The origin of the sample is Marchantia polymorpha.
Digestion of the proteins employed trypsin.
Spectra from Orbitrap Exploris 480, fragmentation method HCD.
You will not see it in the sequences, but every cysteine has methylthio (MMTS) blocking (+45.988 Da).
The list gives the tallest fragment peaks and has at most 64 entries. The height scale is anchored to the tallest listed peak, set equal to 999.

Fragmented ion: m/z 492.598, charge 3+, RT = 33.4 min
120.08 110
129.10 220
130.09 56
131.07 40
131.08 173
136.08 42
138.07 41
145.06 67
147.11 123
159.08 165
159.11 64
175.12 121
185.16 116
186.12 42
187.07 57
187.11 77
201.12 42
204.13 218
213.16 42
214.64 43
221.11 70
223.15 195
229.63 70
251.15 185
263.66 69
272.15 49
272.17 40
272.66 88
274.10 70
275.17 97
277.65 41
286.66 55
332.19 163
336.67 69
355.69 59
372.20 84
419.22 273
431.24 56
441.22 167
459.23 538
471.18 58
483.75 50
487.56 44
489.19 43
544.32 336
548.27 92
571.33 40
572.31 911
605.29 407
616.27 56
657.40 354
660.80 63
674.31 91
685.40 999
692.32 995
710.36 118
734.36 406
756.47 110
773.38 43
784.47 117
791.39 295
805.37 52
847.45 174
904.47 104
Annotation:
y1 147.11
y2 204.13
y3 275.17
y4 332.19
y5 419.22
y6 548.27
y7 605.29
y8 692.32
y9 791.39
y10 904.47
b3 372.20
b4 459.23
b5 572.31
b5++ 286.66
b6 685.40
b7 784.47
y1-H2O 129.10
y1-NH3 130.09
y2-H2O 186.12
y2-NH3 187.11
y8-H2O 674.31
y9-H2O 773.38
b4-H2O 441.22
b4-H2O++ 221.11
b5-H2O++ 277.65
a4 431.24
a5 544.32
a6 657.40
a7 756.47
int. SG 145.06
int. GE-CO 159.08
int. LV-CO 185.16
int. GE 187.07
int. SI 201.12
int. LV 213.16
int. SGE 274.10
Likeliest peptide: RSQSILVSGESGAGK
ID confidence: confident
PTMs: none
Calculated monoisotopic mass: 1474.7740 Da
Matched intensity: 75%
Cleavages seen: 12 of 14
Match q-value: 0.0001